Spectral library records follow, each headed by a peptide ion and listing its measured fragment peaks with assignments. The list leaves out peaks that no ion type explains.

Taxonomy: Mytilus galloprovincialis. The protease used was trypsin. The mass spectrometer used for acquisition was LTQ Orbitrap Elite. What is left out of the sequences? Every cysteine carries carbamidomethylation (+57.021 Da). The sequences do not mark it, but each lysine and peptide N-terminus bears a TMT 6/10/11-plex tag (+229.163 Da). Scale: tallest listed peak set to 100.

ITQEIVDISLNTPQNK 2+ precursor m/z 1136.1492
[
201.124	2.4 "internal IS"
216.098	2.3 "internal NT"
226.119	3.3 "internal PQ"
230.113	4.7 "internal TQ"
230.170	100.0 "whole tag"
315.259	22.1 "a1"
316.150	2.5 "internal DIS"
343.254	27.1 "b1"
359.156	9.1 "internal TQE"
376.275	16.1 "y1"
426.291	2.5 "b2-H2O"
444.301	14.1 "b2"
472.239	5.2 "internal TQEI"
490.317	13.1 "y2"
544.365	7.5 "a3"
554.351	4.2 "b3-H2O"
572.359	14.7 "b3"
618.377	5.8 "y3"
673.407	20.3 "a4"
701.401	61.3 "b4"
715.429	58.1 "y4"
786.486	6.9 "a5"
814.486	27.4 "b5"
816.478	10.8 "y5"
913.557	12.8 "b6"
930.518	4.0 "y6"
1011.560	2.5 "b7-NH3"
1028.578	55.1 "b7"
1130.631	7.4 "y8"
1141.664	13.0 "b8"
1210.678	4.9 "b9-H2O"
1228.698	14.4 "b9"
1243.718	3.6 "y9"
]
How sure: 0.99

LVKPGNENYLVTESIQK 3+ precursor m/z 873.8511
[
136.076	9.5 "immonium Y"
203.103	3.4 "internal TE-CO"
230.170	100.0 "whole tag"
231.098	4.7 "internal TE"
277.156	3.6 "internal YL"
278.113	3.3 "internal NY"
300.119	4.6 "internal TES-H2O"
315.260	12.9 "a1"
318.130	5.4 "internal TES"
343.255	26.3 "b1"
376.276	33.7 "y1"
414.327	4.2 "a2"
442.323	20.0 "b2"
487.307	5.7 "y2-NH3"
504.334	40.9 "y2"
512.209	5.5 "internal PGNEN"
617.419	13.9 "y3"
704.451	31.5 "y4"
771.589	5.7 "a3"
799.580	40.6 "b3"
833.493	14.3 "y5"
934.541	41.1 "y6"
1033.610	23.9 "y7"
1146.696	5.4 "y8"
1168.744	15.6 "a7"
1196.741	24.8 "b7"
1282.791	18.5 "a8"
1293.750	9.8 "b8-NH3"
1310.780	83.0 "b8"
1445.849	42.8 "a9"
1473.848	43.2 "b9"
1558.930	7.2 "a10"
1586.926	25.5 "b10"
]
How sure: 0.99